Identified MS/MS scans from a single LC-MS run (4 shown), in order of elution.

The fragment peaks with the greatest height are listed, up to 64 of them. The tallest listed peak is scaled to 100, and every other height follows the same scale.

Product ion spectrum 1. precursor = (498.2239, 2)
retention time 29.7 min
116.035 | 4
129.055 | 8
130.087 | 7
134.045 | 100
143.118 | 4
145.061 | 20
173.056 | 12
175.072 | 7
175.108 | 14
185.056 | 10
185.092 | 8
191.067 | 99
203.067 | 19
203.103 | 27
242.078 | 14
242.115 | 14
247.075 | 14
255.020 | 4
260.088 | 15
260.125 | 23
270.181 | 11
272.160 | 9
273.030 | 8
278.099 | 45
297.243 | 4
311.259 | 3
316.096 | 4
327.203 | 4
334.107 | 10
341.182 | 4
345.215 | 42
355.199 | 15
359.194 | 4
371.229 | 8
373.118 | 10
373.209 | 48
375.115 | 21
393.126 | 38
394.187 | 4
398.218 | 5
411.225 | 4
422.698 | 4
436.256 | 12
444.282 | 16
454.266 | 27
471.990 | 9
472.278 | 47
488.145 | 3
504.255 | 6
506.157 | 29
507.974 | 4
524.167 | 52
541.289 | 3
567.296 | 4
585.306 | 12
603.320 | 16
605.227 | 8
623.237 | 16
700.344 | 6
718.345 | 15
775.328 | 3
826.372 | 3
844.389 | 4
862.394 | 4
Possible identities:
1. TTGIVMDSGD (0.99)
Precursor mass error: +5.5 ppm; Residues the ladder does not order: none
Ion assignments: y1-H2O+ at 116.04, y1+ at 134.05, int SG at 145.06, y2-H2O+ at 173.06, int DS-CO at 175.07, a2+ at 175.11, int DS-H2O at 185.06, b2-H2O+ at 185.09, y2+ at 191.07, int DS at 203.07, b2+ at 203.10, b3-H2O+ at 242.12, int MD at 247.08, y3-H2O+ at 260.09, b3+ at 260.13, int GIV at 270.18, int TGI at 272.16, y3+ at 278.10, int MDS-H2O at 316.10, int MDS at 334.11, a4+ at 345.22, b4-H2O+ at 355.20, int TGIV at 371.23, b4+ at 373.21, y4-H2O+ at 375.12, y4+ at 393.13, a5+ at 444.28, b5-H2O+ at 454.27, b5+ at 472.28, y5-H2O+ at 506.16, y5+ at 524.17, b6-H2O+ at 585.31, b6+ at 603.32, y6-H2O+ at 605.23, y6+ at 623.24, b7+ at 718.35, y8-H2O+ at 775.33, b9-H2O+ at 844.39, b9+ at 862.39

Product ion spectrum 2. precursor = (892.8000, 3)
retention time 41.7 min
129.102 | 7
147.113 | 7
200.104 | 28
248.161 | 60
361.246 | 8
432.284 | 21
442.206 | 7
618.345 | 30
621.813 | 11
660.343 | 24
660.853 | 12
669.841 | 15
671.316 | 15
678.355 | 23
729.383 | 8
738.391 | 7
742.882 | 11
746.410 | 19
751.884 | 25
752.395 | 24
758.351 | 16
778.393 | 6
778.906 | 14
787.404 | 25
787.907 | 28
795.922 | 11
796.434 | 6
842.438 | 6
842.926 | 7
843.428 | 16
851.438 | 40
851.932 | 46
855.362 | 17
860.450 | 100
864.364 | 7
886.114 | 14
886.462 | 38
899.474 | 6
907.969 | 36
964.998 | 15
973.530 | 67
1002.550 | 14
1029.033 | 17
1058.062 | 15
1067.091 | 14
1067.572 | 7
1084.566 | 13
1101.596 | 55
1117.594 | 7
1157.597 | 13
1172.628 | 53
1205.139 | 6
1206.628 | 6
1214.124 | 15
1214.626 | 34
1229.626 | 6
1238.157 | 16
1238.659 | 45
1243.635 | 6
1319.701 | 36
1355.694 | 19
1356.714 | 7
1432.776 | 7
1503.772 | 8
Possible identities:
1. GKKEESSPSRSALFAQLNQGEAITK (0.90)
Precursor mass error: -3.6 ppm; Residues the ladder does not order: G1-E4, E5-P8, S9-R10, S11-A12, G20-E21
Ion assignments: y1-H2O+ at 129.10, y1+ at 147.11, int AQ at 200.10, y2+ at 248.16, y3+ at 361.25, y4+ at 432.28, y6+ at 618.35, y12++ at 660.34, y7-NH3+ at 729.38, y7+ at 746.41, y15-NH3++ at 787.40, y15-NH3++ 13C at 787.91, y15++ at 795.92, y8-H2O+ at 842.44, b8+ at 843.43, y8+ at 860.45, y9+ at 973.53, y10-NH3+ at 1084.57, y10+ at 1101.60, y21++ at 1117.59, y11+ at 1172.63, b23-NH3++ at 1206.63, y12+ at 1319.70, y13+ at 1432.78

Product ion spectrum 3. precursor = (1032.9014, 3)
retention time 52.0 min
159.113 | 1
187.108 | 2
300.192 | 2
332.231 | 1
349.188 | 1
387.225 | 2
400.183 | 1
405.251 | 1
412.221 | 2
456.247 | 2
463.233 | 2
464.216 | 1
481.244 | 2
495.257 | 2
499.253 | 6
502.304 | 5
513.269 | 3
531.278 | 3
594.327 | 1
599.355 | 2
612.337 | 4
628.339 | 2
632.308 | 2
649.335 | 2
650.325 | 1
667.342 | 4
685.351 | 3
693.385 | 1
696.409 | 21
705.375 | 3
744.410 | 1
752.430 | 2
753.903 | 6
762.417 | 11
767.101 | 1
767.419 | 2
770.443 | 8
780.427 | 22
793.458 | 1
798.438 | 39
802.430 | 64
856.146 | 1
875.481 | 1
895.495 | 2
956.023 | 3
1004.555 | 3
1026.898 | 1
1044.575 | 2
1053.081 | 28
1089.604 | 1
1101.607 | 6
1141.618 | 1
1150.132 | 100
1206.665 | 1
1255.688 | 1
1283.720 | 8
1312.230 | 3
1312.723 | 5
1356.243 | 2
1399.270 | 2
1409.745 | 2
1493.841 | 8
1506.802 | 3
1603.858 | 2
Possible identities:
1. SVLSSGPGLPPPPPPLPPPGPPPLFENEGKK (0.99)
Precursor mass error: +4.1 ppm; Residues the ladder does not order: S1-V2, P15-L16, P19-G20, P21-E28, G29-K31
Ion assignments: a2+ at 159.11, b2+ at 187.11, b3+ at 300.19, y3+ at 332.23, int PPPG at 349.19, b4+ at 387.23, int LPPP at 405.25, b5-H2O+ at 456.25, int PPPPL at 502.30, b6-H2O+ at 513.27, b6+ at 531.28, int PPPPPL at 599.36, b7+ at 628.34, b8-H2O+ at 667.34, b8+ at 685.35, y13++ at 705.38, y14++ at 753.90, a9+ at 770.44, b9-H2O+ at 780.43, b9+ at 798.44, y15++ at 802.43, b10+ at 895.50, y18++ at 956.02, y19++ at 1004.56, precursor-H2O+++ at 1026.90, y20-NH3++ at 1044.58, y20++ at 1053.08, b12+ at 1089.60, y21++ at 1101.61, y22-NH3++ at 1141.62, y22++ at 1150.13, y23++ at 1206.67, y11+ at 1255.69, b14+ at 1283.72, y26++ at 1312.23, y26++ 13C at 1312.72, y28++ at 1399.27, y13+ at 1409.75, b16+ at 1493.84, y14+ at 1506.80, y15+ at 1603.86

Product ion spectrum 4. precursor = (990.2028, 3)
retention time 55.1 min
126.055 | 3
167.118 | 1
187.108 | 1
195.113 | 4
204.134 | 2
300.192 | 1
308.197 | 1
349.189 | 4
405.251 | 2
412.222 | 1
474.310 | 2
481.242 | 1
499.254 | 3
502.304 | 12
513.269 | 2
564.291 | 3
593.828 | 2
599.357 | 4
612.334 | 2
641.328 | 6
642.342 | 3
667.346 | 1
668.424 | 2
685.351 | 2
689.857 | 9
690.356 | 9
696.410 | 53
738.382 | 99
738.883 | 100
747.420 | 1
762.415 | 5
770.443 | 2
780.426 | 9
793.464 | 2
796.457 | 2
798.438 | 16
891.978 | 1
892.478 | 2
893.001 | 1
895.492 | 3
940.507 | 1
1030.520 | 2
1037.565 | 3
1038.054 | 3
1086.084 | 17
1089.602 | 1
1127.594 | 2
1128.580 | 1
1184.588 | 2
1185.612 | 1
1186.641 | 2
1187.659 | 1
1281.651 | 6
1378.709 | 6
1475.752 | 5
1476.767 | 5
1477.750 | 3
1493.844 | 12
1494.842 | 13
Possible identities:
1. SVLSSGPGLPPPPPPLPPPGPPPLFENEGK (0.90)
Precursor mass error: +4.0 ppm; Residues the ladder does not order: S1-V2, S4-G8, P14-L16, P22-E28, G29-K30
Ion assignments: int PP-CO at 167.12, b2+ at 187.11, int PP at 195.11, y2+ at 204.13, b3+ at 300.19, int LPP at 308.20, int PPPG at 349.19, int LPPP at 405.25, int PPPPL at 502.30, b6-H2O+ at 513.27, y10++ at 564.29, int PPPPPL at 599.36, y12++ at 641.33, b8-H2O+ at 667.35, b8+ at 685.35, y13++ at 689.86, y13++ 13C at 690.36, y14++ at 738.38, y14++ 13C at 738.88, a9+ at 770.44, b9-H2O+ at 780.43, b9+ at 798.44, y17++ at 891.98, y17++ 13C at 892.48, b10+ at 895.49, y18++ at 940.51, y9+ at 1030.52, y20++ at 1037.57, y21++ at 1086.08, b12+ at 1089.60, y11+ at 1184.59, b13+ at 1186.64, y12+ at 1281.65, y13+ at 1378.71, y14+ at 1475.75, y14+ 13C at 1476.77, b16+ at 1493.84, b16+ 13C at 1494.84

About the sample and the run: The sample derives from Homo sapiens. MS/MS fragmentation: HCD.